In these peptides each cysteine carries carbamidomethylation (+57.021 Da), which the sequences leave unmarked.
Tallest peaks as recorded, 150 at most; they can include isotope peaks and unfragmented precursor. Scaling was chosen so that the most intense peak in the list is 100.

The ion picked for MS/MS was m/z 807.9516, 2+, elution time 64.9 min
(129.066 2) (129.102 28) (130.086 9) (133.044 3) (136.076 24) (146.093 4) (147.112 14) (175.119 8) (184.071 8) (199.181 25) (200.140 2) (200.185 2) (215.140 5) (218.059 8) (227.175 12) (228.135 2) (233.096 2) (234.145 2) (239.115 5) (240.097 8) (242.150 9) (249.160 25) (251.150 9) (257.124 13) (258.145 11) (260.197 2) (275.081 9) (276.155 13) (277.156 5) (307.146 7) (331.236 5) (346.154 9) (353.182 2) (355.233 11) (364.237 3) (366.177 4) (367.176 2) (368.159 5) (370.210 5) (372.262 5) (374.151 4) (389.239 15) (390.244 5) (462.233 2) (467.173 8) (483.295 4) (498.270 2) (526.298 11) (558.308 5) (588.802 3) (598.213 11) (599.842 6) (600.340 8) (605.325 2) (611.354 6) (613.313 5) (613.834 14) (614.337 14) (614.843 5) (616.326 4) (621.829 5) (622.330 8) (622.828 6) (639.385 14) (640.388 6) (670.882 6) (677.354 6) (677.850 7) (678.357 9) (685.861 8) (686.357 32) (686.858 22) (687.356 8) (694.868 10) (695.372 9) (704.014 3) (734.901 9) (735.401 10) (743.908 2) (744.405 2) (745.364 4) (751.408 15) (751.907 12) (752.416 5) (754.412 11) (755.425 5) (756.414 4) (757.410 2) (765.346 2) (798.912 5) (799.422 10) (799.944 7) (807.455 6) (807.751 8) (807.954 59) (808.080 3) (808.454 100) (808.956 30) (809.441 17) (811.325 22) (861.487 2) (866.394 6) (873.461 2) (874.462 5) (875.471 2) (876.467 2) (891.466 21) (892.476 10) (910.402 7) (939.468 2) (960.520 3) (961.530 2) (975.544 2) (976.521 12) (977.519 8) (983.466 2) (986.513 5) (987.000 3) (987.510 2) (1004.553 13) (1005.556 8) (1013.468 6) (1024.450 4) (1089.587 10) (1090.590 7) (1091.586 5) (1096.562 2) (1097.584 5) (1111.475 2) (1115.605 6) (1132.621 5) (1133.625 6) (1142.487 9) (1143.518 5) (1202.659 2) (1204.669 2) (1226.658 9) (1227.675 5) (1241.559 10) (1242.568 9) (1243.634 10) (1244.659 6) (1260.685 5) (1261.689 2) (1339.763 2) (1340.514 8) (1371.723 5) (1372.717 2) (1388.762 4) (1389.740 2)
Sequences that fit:
- ILQQQLHDLHLEK | 99%
Chemical formula: C72H119N21O21 | Calculated monoisotopic mass: 1613.8889 Da | Precursor error: -0.2 ppm | Intensity explained: 63% | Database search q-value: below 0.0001 | From protein: Dynactin subunit 2 (NEMVEDRAFT_v1g242304, A7S251) | Protein's organism: Nematostella vectensis | Residues whose order the peaks leave open: none
Annotated peaks: parent(2+) M+1 at 808.454; parent(2+) at 807.954; y11-17(2+) at 686.357; parent(2+) M+2 at 808.956; y1-18 at 129.102; a2 at 199.181; y11-17(2+) M+1 at 686.858; y7 at 891.466; y3 at 389.239; y12(2+) at 751.408; b10(2+) at 613.834; y5 at 639.385; y1 at 147.112; b10(2+) M+1 at 614.337; internal QQ at 257.124; y8 at 1004.553; y2 at 276.155; b8 at 976.521; y12(2+) M+1 at 751.907; b2 at 227.175; y2-18 at 258.145; y6 at 754.412; y4 at 526.298; b3 at 355.233; b12(2+) M+1 at 735.401; y7 M+1 at 892.476; y10-17 at 1243.634; b9 at 1089.587; y11(2+) at 694.868; internal LH at 251.150; internal LQ at 242.150; y1-17 at 130.086; b12(2+) at 734.901; y11(2+) M+1 at 695.372; b10 at 1226.658; b8 M+1 at 977.519; y11-18(2+) at 685.861; y11-17(2+) M+2 at 687.356; y10-17(2+) at 622.330; y8 M+1 at 1005.556; b9 M+1 at 1090.590; b5 at 611.354; y9-17 at 1115.605; y9 M+1 at 1133.625; y10-17(2+) M+1 at 622.828; y5 M+1 at 640.388; y2 M+1 at 277.156; y10 at 1260.685; b10(2+) M+2 at 614.843; internal LQQ at 370.210; b9 M+2 at 1091.586; y3 M+1 at 390.244; y10-18(2+) at 621.829; y12(2+) M+2 at 752.416; y11-17 at 1371.723; y9 at 1132.621; b4 at 483.295; internal LHD at 366.177; internal LHL at 364.237; y11-17 M+1 at 1372.717; b7 at 861.487; y10 M+1 at 1261.689; a2 M+1 at 200.185; internal LQQQ at 498.270; b10-17(2+) at 605.325; y7-18 at 873.461; b11 at 1339.763

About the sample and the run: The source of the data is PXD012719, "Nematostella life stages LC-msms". Source organism: Nematostella vectensis. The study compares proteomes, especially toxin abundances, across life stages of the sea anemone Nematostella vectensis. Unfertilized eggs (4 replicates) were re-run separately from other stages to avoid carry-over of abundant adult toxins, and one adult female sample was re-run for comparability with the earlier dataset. Protease for the digest: trypsin. Instrument: Q Exactive, HCD.